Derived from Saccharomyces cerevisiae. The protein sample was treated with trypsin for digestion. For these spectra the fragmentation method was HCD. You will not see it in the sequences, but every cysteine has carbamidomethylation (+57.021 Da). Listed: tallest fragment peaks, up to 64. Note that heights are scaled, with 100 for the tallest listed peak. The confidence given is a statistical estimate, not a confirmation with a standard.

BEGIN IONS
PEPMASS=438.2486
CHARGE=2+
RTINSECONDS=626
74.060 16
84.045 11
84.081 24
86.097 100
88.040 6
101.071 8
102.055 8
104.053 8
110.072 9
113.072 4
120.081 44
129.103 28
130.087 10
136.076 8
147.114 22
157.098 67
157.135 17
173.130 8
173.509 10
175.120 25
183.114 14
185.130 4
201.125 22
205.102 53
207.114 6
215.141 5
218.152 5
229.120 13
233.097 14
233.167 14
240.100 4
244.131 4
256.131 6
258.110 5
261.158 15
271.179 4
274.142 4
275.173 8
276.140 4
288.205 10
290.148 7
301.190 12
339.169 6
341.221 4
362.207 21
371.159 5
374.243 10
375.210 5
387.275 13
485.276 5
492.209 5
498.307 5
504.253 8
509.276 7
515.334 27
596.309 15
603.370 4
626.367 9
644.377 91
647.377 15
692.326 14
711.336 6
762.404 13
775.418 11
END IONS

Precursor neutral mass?
A neutral mass of 874.483 Da follows from (m/z − 1.00728) × 2.

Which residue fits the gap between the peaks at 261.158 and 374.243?
They sit 113.085 apart, and that matches leucine or isoleucine (L/I) (residue mass 113.084).

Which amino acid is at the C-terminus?
Lysine, K.

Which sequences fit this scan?
LDSSVLNK, probability 0.99

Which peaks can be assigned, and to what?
{"Imm-L/I": 86.097, "y1-H2O": 129.103, "Imm-K-NH3": 84.081, "a2": 201.125, "y1": 147.114, "y2": 261.158, "y6": 647.377, "b2": 229.120, "y7": 762.404, "y1-NH3": 130.087, "y3": 374.243, "Imm-D": 88.040, "internal SSV-H2O": 256.131, "internal SSV": 274.142, "y2-NH3": 244.131}

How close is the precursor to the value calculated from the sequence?
Theoretical m/z 438.2453; mass error +7.6 ppm.